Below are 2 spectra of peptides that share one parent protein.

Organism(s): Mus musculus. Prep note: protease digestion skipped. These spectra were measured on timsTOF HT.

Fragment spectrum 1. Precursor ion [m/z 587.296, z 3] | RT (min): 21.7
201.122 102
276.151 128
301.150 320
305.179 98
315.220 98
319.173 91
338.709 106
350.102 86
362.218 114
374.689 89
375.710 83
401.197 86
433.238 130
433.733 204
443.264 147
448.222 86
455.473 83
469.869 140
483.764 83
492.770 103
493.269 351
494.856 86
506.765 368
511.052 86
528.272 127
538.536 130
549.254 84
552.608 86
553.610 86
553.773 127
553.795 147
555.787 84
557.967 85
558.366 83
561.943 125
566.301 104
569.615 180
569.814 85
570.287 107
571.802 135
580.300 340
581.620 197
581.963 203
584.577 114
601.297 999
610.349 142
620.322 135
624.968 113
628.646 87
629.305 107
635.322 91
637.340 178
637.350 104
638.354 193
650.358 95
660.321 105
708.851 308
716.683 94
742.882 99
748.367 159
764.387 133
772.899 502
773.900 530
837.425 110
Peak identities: [(276.151, "y2 +KE"), (601.297, "y6"), (301.150, "y6++"), (748.367, "y7 +F"), (374.689, "y7++"), (448.222, "y8++ +F"), (708.851, "y13++"), (772.899, "y14++ +K"), (443.264, "b4"), (637.340, "b6 +GH"), (319.173, "b6++"), (375.710, "b7++ +L"), (433.238, "b8++ +D"), (506.765, "b9++ +F"), (580.300, "b10++ +F"), (742.882, "b14++"), (764.387, "y14-NH3++"), (620.322, "b6-NH3"), (581.620, "prec-NH3+++")]
Peptide call: SQKVGHLDFFPNGGKE (0.99)

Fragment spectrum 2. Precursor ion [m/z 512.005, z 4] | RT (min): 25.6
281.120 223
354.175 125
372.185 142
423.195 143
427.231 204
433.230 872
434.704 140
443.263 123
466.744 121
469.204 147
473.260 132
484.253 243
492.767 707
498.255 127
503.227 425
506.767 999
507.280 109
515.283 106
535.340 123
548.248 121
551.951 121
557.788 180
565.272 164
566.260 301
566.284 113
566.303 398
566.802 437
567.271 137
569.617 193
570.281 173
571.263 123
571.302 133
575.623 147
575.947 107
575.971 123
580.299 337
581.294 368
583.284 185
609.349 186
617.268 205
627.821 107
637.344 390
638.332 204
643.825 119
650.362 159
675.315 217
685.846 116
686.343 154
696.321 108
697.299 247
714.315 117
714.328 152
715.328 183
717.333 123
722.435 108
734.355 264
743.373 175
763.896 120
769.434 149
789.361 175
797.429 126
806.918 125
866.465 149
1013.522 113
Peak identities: [(675.315, "y7"), (789.361, "y8 +N"), (443.263, "b4"), (637.344, "b6 +GH"), (433.230, "b8++ +LD"), (506.767, "b9++ +F"), (580.299, "b10++ +F"), (685.846, "b12++ +PN"), (806.918, "b15++ +GGK"), (581.294, "b16+++ +E"), (434.704, "y9-H2O++"), (696.321, "y13-NH3++"), (498.255, "b9-NH3++"), (571.302, "b10-H2O++"), (734.355, "b14-NH3++"), (609.349, "a6"), (583.284, "PNGGKE internal"), (686.343, "b12++ M+1")]
Peptide call: SQKVGHLDFFPNGGKEMPG (0.99)

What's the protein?
Pancreatic lipase-related protein 2 (Pnliprp2, P17892).

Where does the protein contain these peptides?
SQKVGHLDFFPNGGKE (250-265), SQKVGHLDFFPNGGKEMPG (250-268).

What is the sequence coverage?
The covered part amounts to 19 of 482 residues (4%).